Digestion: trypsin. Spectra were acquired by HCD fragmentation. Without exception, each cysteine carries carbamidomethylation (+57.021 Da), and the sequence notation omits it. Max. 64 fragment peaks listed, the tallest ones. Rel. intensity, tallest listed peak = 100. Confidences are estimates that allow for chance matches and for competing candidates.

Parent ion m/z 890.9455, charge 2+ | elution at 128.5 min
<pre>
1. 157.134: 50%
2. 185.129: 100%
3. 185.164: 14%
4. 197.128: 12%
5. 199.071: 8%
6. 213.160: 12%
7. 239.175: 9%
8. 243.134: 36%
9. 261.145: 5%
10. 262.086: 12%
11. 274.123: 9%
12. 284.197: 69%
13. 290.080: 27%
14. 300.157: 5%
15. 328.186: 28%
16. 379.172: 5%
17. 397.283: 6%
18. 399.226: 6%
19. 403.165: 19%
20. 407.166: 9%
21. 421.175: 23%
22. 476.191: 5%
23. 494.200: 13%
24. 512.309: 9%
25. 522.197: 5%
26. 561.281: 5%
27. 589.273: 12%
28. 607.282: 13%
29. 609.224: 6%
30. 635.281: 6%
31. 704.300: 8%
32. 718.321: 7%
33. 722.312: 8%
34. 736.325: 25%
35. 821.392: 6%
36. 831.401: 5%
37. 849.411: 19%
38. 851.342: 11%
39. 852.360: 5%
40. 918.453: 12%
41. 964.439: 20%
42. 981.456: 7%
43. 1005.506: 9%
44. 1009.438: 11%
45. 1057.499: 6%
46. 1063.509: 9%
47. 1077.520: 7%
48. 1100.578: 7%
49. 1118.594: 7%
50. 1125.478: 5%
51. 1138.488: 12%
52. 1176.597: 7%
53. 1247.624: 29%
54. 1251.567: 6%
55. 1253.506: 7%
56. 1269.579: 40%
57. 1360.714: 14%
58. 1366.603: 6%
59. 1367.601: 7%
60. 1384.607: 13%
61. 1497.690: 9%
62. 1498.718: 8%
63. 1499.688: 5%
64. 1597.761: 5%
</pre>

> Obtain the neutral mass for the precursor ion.
The value is 1779.876 Da, the product of (m/z − 1.00728) and 2.

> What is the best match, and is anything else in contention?
AIVLDPDGHSIELCEL
Confidence: 0.95

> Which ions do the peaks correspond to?
157.134 -> a2 | 185.129 -> b2 | 185.164 -> int. IV-CO | 213.160 -> int. IV | 243.134 -> y2-H2O | 261.145 -> y2 | 262.086 -> int. CE-CO | 274.123 -> int. LC | 284.197 -> b3 | 290.080 -> int. CE | 328.186 -> int. VLD | 397.283 -> b4 | 403.165 -> y3-H2O | 407.166 -> int. PDGH | 421.175 -> y3 | 494.200 -> int. PDGHS | 512.309 -> b5 | 607.282 -> int. PDGHSI | 1005.506 -> b10 | 1057.499 -> y9 | 1100.578 -> b11-H2O | 1118.594 -> b11 | 1247.624 -> b12 | 1251.567 -> y11-H2O | 1269.579 -> y11 | 1360.714 -> b13 | 1366.603 -> y12-H2O | 1367.601 -> y12-H2O+i | 1384.607 -> y12 | 1497.690 -> y13

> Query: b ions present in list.
b2, b3, b4, b5, b10, b11, b12 and b13.

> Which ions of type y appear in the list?
y2, y3, y9, y11, y12 and y13.

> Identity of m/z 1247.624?
m/z 1247.624: b12, the first 12 residues (AIVLDPDGHSIE), charge 1+.

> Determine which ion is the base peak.
Identity of m/z 185.129: b2 - the first 2 residues (AI), charge 1+.